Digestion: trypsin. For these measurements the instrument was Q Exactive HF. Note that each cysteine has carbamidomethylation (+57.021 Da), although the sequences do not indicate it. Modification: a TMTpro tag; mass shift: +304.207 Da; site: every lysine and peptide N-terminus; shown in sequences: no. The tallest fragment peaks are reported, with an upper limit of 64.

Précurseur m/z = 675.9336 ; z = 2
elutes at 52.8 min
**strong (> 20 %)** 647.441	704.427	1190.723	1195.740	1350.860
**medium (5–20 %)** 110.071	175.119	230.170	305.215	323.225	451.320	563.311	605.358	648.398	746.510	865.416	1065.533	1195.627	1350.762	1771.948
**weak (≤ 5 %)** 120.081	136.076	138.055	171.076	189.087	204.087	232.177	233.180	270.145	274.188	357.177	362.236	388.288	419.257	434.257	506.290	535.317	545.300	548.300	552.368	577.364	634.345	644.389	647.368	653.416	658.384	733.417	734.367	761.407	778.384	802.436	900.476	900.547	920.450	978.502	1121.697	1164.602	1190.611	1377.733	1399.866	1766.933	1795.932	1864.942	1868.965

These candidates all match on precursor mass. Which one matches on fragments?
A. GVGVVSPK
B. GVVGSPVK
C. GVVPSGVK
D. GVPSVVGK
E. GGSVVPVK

(E)

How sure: very high, 99%
What each peak is:
1350.860,parent
647.441,y3
704.427,b5
605.358,b4
451.320,y1
746.510,y4
305.215,whole tag
900.547,b7
506.290,b3
419.257,b2
577.364,a4
362.236,b1